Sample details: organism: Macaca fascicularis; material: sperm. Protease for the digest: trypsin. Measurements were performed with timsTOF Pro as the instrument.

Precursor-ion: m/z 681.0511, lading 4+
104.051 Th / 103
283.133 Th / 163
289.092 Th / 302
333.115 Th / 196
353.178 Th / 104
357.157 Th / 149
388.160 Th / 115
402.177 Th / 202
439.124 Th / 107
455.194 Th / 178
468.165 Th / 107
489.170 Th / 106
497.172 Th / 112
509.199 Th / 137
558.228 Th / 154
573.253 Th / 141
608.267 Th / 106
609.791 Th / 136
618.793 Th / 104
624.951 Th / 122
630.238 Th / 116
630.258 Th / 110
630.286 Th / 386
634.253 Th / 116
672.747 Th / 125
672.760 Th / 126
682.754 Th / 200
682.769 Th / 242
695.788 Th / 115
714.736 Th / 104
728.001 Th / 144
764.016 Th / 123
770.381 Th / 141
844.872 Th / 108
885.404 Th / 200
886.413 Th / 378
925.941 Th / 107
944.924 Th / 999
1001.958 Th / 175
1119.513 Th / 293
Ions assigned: {"944.924": "y(17)++", "630.286": "y(17)+++", "1119.513": "y(10)+", "402.177": "internal C(+57.02)QL", "885.404": "y(8)+", "333.115": "b(4)+", "770.381": "y(7)+", "609.791": "y(11)++", "764.016": "y(20)+++", "388.160": "internal VC(+57.02)Q", "104.051": "immonium M"}
Proposed peptides:
1. SGMGVC(+57.02)QLPGESHYVSFDGSNHSIR, probability 0.90
Elemental formula: C114H173N35O39S2; Intensity explained: 40%; Observed mass: 2720.175 Da; Stretches of unproven order: S1-G4, C6-L8, P9-Y14, S16-F17, G19-R25